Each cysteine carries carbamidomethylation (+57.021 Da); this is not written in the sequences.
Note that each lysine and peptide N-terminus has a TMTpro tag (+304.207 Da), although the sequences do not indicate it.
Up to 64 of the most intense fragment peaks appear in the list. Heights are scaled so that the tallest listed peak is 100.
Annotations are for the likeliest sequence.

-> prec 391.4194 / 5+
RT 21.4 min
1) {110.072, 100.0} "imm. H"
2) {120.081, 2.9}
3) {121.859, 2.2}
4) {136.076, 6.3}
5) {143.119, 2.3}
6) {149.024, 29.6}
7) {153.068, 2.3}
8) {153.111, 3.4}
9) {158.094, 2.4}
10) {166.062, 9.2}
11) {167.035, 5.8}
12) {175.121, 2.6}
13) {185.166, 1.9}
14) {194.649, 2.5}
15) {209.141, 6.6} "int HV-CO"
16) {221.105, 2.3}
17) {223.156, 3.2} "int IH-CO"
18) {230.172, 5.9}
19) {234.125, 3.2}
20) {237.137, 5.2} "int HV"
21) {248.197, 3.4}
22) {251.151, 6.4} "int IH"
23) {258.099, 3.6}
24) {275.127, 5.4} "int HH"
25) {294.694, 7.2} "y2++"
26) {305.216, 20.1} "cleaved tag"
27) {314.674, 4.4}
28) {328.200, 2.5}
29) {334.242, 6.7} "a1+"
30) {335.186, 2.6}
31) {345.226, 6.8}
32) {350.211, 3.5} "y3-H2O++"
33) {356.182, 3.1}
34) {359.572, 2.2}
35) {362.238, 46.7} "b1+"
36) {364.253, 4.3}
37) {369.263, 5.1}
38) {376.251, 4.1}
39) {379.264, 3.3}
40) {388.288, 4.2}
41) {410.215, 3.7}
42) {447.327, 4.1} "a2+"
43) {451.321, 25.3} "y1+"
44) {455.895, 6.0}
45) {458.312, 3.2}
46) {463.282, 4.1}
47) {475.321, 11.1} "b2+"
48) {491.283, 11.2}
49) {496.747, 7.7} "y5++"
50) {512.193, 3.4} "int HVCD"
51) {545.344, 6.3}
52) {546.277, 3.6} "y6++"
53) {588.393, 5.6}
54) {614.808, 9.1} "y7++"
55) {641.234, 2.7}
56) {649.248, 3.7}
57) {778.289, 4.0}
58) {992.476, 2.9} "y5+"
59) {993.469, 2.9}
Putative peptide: GIIHHVCDEHK [99%]
Modifications: only the fixed ones
Matched intensity: 60%
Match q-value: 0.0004
Precursor neutral mass: 1952.061 Da
Order not shown by the fragments: I3-H4, C7-E9

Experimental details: The specimen is from Mus musculus. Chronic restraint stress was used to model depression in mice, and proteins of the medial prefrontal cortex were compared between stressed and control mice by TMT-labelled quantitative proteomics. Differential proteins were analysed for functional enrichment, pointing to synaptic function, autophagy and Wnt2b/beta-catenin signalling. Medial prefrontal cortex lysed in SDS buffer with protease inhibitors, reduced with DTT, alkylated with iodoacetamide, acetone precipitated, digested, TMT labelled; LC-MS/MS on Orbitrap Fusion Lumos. The sample: material: medial prefrontal cortex. The proteins had been digested by trypsin. Acquisition was done on Orbitrap Fusion Lumos.